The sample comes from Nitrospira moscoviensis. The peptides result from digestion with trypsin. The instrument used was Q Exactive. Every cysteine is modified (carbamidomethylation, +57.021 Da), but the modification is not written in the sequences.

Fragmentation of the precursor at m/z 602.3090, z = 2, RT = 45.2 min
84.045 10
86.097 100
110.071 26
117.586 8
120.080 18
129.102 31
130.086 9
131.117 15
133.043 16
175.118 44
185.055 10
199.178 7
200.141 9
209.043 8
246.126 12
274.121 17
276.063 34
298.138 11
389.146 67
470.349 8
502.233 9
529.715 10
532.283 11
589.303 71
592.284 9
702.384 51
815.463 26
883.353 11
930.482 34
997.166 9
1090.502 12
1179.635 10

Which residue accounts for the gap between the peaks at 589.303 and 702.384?
The gap comes to 113.081. The residue that fits is leucine or isoleucine (L/I), residue mass 113.084.

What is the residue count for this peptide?
It contains 12 residues.

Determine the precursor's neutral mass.
The calculation (m/z − 1.00728) × 2 returns 1202.603 Da.

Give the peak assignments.
y_1 at 175.12, y_6 at 532.28, y_7 at 589.30, y_8 at 702.38, y_9 at 815.46, y_10 at 930.48, b_2 at 274.12, b_3 at 389.15, b_4 at 502.23, a_2 at 246.13, int CD at 276.06, imm L/I at 86.10, imm C(cam) at 133.04

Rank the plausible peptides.
ICDLIGGGVGSR [99%]

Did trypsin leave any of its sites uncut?
Zero.

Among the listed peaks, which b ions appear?
b2, b3 and b4.

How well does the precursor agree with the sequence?
Theory gives m/z 602.3112; the error is then -3.6 ppm.

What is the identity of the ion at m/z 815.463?
The signal at m/z 815.463 corresponds to y_9, namely the last 9 residues (LIGGGVGSR), charge 1+.